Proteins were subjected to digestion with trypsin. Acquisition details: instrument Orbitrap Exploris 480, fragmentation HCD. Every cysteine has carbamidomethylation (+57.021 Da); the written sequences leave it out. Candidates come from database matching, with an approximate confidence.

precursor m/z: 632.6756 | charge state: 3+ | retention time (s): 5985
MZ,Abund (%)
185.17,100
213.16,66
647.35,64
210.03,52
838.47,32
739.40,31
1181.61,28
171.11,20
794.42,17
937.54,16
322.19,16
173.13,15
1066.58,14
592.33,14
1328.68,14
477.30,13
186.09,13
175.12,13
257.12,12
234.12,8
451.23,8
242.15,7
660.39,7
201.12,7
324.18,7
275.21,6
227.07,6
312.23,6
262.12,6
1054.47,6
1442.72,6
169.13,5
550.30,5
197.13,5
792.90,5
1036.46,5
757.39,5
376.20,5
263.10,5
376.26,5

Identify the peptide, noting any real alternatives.
VLVAANFDEVVFDTTKK
Est. probability: 0.99
Competing matches: nothing close

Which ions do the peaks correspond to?
171.11 -> VA internal, 185.17 -> a2, 186.09 -> AN internal, 213.16 -> b2, 234.12 -> NF-28 internal, 242.15 -> VAA internal, 257.12 -> AAN internal, 262.12 -> NF internal, 263.10 -> FD internal, 275.21 -> y2, 312.23 -> b3, 376.26 -> y3, 477.30 -> y4, 592.33 -> y5, 739.40 -> y6, 757.39 -> y13^2, 792.90 -> y14^2, 838.47 -> y7, 937.54 -> y8, 1066.58 -> y9, 1181.61 -> y10, 1328.68 -> y11, 1442.72 -> y12

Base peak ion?
The ion a2 gives the peak at m/z 185.17; it corresponds to the first 2 residues (VL), charge 1+, minus CO.

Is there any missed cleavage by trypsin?
1 in total, after K16.

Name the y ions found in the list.
y2, y3, y4, y5, y6, y7, y8, y9, y10, y11, y12, y13 and y14.